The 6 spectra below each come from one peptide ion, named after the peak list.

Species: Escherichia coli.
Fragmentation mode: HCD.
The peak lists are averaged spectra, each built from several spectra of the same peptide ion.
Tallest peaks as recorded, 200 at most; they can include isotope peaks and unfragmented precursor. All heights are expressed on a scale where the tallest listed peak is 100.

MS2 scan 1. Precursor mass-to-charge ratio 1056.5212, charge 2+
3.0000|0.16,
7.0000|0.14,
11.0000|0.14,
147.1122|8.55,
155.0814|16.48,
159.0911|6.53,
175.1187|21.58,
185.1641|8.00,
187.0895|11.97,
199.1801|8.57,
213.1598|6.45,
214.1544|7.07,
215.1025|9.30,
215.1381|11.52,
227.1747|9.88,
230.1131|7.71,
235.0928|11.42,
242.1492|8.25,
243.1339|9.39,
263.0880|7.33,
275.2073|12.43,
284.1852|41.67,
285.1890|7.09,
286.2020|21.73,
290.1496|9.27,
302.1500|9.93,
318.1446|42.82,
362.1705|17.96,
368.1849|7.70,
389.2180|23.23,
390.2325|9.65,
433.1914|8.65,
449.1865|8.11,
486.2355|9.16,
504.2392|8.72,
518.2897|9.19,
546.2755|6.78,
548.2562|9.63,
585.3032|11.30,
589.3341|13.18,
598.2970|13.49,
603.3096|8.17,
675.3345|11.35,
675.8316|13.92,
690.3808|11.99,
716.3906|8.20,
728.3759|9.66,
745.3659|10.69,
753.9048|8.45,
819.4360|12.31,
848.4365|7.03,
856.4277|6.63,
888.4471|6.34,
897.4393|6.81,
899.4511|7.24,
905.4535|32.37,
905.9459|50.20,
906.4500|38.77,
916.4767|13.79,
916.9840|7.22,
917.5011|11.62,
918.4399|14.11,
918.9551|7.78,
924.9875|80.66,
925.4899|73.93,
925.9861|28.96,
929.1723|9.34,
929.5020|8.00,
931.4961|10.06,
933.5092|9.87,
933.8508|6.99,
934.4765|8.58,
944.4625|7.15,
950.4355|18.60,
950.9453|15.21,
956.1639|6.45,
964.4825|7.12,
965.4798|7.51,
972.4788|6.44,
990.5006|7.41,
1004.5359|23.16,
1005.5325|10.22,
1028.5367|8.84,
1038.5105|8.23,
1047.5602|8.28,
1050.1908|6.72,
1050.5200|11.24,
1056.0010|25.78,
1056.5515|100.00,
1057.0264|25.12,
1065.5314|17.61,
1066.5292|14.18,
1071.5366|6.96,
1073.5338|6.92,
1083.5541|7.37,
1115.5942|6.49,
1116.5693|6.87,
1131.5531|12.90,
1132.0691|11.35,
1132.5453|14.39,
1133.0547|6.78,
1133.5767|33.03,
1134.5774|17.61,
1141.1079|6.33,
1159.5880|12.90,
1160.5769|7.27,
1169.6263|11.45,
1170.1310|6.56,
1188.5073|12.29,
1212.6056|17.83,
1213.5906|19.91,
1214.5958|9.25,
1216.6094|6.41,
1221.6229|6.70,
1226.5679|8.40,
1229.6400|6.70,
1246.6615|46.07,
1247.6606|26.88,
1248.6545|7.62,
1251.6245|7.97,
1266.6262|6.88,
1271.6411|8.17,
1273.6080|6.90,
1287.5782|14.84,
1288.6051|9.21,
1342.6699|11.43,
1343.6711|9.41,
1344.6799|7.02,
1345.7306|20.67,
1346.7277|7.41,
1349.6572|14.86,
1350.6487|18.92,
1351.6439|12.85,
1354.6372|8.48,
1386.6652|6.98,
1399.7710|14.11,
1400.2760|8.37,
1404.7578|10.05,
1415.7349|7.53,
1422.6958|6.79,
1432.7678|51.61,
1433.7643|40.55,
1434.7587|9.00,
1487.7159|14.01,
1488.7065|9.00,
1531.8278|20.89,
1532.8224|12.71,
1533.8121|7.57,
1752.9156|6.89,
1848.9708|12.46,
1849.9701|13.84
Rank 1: MMPGYVSVLESN[+0.9840]LTAQDKK
Est. probability: 0.90
Assignments: 147.1122 y1, 235.0928 a2, 263.0880 b2, 275.2073 y2, 390.2325 y3, 518.2897 y4, 589.3341 y5, 690.3808 y6, 848.4365 y15++, 916.4767 y17-H2O++, 916.9840 y17-H2O++ isotope, 917.5011 y17-H2O++ 2nd isotope, 1116.5693 y10-H2O, 1229.6400 y11-H2O, 1415.7349 y13-H2O, 1752.9156 y16

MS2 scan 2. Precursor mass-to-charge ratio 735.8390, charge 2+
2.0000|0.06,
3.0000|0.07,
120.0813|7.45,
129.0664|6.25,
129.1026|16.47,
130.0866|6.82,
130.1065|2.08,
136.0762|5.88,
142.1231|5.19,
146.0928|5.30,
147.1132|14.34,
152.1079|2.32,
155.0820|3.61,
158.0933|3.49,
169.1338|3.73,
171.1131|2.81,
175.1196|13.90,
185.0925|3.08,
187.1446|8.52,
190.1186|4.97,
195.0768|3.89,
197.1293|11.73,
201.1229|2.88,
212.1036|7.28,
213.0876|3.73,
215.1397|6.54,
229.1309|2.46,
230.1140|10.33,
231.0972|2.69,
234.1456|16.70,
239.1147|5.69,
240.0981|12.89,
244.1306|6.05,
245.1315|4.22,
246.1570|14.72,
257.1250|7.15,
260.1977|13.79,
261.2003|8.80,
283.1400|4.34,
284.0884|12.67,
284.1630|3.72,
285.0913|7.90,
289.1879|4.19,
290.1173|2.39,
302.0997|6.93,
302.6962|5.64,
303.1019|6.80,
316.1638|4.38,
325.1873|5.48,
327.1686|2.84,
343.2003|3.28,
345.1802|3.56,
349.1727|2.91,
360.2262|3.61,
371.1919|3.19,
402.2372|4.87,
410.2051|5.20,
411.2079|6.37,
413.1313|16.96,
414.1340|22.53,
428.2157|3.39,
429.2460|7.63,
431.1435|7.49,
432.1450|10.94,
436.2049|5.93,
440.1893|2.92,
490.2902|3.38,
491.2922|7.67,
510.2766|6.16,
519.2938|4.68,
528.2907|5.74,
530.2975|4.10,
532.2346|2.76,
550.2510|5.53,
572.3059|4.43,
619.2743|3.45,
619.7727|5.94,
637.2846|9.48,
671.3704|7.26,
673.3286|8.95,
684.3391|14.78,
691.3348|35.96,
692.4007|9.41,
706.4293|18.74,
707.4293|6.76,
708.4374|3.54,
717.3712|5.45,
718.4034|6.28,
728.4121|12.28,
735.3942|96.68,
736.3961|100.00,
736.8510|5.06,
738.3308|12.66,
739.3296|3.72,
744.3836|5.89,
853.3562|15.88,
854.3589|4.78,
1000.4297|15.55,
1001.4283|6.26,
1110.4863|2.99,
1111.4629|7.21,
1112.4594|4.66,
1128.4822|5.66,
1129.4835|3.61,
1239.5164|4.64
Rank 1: LTQQFDTSNSN[+0.9840]SK
Est. probability: 0.99
Assignments: 120.0813 Imm-F, 129.1026 y1-H2O, 130.0866 y1-NH3, 130.1065 y1-H2O isotope, 147.1132 y1, 187.1446 a2, 197.1293 b2-H2O, 215.1397 b2, 234.1456 y2, 325.1873 b3-H2O, 343.2003 b3, 349.1727 y3, 436.2049 y4, 532.2346 y5-H2O, 550.2510 y5, 619.2743 y6-H2O, 619.7727 y11-H2O++, 637.2846 y6, 738.3308 y7, 739.3296 y7 isotope, 853.3562 y8, 854.3589 y8 isotope, 1000.4297 y9, 1001.4283 y9 isotope, 1111.4629 y10-NH3, 1112.4594 y10-NH3 isotope, 1128.4822 y10, 1129.4835 y10 isotope, 1239.5164 y11-NH3

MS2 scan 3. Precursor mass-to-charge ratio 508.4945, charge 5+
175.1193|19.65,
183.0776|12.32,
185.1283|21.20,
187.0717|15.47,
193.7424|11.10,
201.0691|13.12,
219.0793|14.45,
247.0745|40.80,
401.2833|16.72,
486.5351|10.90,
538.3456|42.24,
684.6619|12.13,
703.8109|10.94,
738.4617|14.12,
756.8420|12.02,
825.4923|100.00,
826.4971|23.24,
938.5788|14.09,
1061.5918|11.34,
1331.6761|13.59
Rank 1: MDATSLKNKVAASIVAISSIHLLR
Est. probability: 0.90
Assignments: 175.1193 y1, 185.1283 AI internal, 187.0717 DA internal, 219.0793 a2, 247.0745 b2, 401.2833 y3, 538.3456 y4, 738.4617 y6, 825.4923 y7, 826.4971 y7 isotope, 938.5788 y8

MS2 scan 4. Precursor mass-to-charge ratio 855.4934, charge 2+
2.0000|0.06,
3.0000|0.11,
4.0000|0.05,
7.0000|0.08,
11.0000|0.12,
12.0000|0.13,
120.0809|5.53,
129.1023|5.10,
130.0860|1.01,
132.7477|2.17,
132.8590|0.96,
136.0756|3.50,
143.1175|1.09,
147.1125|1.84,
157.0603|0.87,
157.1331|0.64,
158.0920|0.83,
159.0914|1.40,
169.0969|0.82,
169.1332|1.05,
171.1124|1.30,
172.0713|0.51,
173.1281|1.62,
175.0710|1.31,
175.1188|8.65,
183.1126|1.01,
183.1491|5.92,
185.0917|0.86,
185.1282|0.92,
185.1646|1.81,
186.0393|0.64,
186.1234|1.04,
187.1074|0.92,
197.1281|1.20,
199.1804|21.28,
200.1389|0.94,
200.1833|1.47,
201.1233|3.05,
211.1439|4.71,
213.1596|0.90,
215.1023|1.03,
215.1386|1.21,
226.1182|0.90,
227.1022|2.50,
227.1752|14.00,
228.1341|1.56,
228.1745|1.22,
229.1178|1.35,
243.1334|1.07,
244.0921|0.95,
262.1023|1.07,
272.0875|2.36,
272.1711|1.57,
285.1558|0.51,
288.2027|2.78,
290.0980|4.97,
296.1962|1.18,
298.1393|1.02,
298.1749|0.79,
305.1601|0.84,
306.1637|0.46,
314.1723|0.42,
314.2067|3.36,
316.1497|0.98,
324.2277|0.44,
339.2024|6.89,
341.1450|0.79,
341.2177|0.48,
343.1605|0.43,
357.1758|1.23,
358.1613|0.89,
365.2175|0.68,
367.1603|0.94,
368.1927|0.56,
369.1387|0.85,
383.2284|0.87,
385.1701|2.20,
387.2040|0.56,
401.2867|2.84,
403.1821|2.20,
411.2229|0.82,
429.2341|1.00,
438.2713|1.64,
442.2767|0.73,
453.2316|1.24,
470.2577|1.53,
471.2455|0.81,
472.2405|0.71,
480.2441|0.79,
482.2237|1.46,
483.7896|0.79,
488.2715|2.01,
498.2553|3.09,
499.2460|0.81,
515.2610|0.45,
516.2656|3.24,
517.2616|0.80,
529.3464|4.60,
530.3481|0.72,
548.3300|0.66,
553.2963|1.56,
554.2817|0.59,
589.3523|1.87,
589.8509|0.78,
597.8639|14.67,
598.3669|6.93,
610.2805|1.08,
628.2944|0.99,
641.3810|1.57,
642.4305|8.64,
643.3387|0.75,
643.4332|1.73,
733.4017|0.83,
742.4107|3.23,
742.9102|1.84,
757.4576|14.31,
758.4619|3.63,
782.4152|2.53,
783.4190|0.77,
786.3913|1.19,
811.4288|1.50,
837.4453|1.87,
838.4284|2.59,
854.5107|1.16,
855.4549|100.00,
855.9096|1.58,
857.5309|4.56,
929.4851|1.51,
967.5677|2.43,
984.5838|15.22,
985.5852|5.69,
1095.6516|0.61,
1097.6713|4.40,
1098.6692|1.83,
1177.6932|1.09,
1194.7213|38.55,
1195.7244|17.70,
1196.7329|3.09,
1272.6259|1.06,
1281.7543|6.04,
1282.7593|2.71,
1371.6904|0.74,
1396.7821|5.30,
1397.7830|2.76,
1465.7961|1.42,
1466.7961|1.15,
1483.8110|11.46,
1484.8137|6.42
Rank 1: LLSN[+0.9840]SPLQVDIQLLR
Est. probability: 0.99
Assignments: 158.0920 y1-NH3, 173.1281 LS-CO internal, 175.1188 y1, 183.1126 LS-H2O internal, 183.1491 PL-CO internal, 185.0917 SP internal, 187.1074 VD-CO internal, 199.1804 a2, 200.1389 QV-CO internal, 200.1833 a2 isotope, 201.1233 LS internal, 211.1439 PL internal, 215.1023 VD internal, 227.1752 b2, 228.1341 QV internal, 228.1745 b2 isotope, 229.1178 DI internal, 272.0875 SN[+0.9840]S-H2O internal, 288.2027 y2, 290.0980 SN[+0.9840]S internal, 296.1962 b3-H2O, 298.1393 LSN[+0.9840]-H2O internal, 298.1749 SPL internal, 314.2067 b3, 316.1497 LSN[+0.9840] internal, 339.2024 PLQ internal, 341.2177 LQV internal, 343.1605 QVD internal, 357.1758 DIQ internal, 401.2867 y3, 403.1821 LSN[+0.9840]S internal, 411.2229 b4-H2O, 429.2341 b4, 438.2713 PLQV internal, 470.2577 DIQL internal, 483.7896 y8-H2O++, 488.2715 a5, 498.2553 b5-H2O, 516.2656 b5, 517.2616 b5 isotope, 529.3464 y4, 530.3481 y4 isotope, 553.2963 PLQVD internal, 589.3523 y10-NH3++, 589.8509 y10-NH3++ isotope, 597.8639 y10++, 598.3669 y10++ isotope, 641.3810 y11++, 642.4305 y5, 643.4332 y5 isotope, 733.4017 y13-H2O++, 742.4107 y13++, 742.9102 y13++ isotope, 757.4576 y6, 758.4619 y6 isotope, 984.5838 y8, 985.5852 y8 isotope, 1097.6713 y9, 1098.6692 y9 isotope, 1177.6932 y10-NH3, 1194.7213 y10, 1195.7244 y10 isotope, 1196.7329 y10 2nd isotope, 1281.7543 y11, 1282.7593 y11 isotope, 1396.7821 y12, 1397.7830 y12 isotope, 1465.7961 y13-H2O, 1466.7961 y13-H2O isotope, 1483.8110 y13, 1484.8137 y13 isotope

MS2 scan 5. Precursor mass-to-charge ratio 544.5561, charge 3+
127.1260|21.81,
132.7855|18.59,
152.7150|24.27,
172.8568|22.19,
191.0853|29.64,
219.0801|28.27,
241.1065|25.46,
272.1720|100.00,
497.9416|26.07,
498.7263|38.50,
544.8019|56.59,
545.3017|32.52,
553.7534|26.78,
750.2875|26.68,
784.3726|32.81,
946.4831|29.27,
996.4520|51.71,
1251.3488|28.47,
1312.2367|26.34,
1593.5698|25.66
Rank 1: M[+15.9949]AC[+57.0215]EQPDSSSNHPR
Est. probability: 0.90
Assignments: 191.0853 a2, 219.0801 b2, 272.1720 y2, 498.7263 y9++, 553.7534 y10-H2O++, 784.3726 y7, 996.4520 y9

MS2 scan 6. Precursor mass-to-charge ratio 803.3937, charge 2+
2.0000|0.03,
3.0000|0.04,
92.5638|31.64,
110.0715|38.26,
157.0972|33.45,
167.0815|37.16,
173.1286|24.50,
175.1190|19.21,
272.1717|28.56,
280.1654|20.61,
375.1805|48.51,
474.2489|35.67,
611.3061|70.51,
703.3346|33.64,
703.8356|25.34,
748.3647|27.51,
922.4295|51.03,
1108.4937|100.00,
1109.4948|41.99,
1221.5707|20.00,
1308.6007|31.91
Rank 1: LSPSLGESSHHVCPR
Est. probability: 0.99
Assignments: 110.0715 Imm-H, 173.1286 a2, 175.1190 y1, 272.1717 y2, 280.1654 b3-H2O, 375.1805 y3, 474.2489 y4, 611.3061 y5, 703.3346 y13++, 703.8356 y13++ isotope, 748.3647 y6, 922.4295 y8, 1108.4937 y10, 1109.4948 y10 isotope, 1221.5707 y11, 1308.6007 y12